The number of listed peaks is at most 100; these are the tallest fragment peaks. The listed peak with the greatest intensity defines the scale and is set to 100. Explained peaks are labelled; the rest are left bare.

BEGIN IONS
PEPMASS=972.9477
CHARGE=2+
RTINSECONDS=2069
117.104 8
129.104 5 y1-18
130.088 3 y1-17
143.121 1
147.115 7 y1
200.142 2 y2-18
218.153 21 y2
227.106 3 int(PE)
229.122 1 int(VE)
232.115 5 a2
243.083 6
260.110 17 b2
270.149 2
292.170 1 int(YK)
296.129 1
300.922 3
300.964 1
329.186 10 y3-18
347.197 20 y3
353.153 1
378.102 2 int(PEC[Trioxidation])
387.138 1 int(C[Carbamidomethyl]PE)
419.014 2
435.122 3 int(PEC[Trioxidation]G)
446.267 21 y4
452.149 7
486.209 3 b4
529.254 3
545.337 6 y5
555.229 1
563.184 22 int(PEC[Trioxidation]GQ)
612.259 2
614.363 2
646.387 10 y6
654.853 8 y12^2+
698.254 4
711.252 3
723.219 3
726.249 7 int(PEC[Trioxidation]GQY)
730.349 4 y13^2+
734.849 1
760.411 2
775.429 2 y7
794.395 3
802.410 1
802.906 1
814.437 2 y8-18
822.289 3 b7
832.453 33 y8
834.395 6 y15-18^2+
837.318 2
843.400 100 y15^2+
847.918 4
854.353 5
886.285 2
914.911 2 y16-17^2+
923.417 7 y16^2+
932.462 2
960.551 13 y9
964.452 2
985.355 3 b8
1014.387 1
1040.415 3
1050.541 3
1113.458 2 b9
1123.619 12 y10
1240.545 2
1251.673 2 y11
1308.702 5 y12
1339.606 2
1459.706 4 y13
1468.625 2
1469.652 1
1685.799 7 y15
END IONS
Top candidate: VC[Carbamidomethyl]PEC[Trioxidation]GQYKGETVVEAK
Confidence in the match: 0.90
Modified residues: carbamidomethylation on C2 and trioxidation on C5; Elemental formula: C80H129N21O31S2; Bonds covered: 15 of 16; Organism: Brochothrix thermosphacta; Measured neutral mass: 1943.881 Da; Residues whose order the peaks leave open: P3-E4

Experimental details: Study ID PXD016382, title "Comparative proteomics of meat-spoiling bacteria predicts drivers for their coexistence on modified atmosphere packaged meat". Recorded for this sample: material: bacterial cells; medium: meat simulation medium; time: exponential growth phase. Enzymatic digestion was performed using trypsin. Run on Q Exactive HF-X, fragmented with HCD.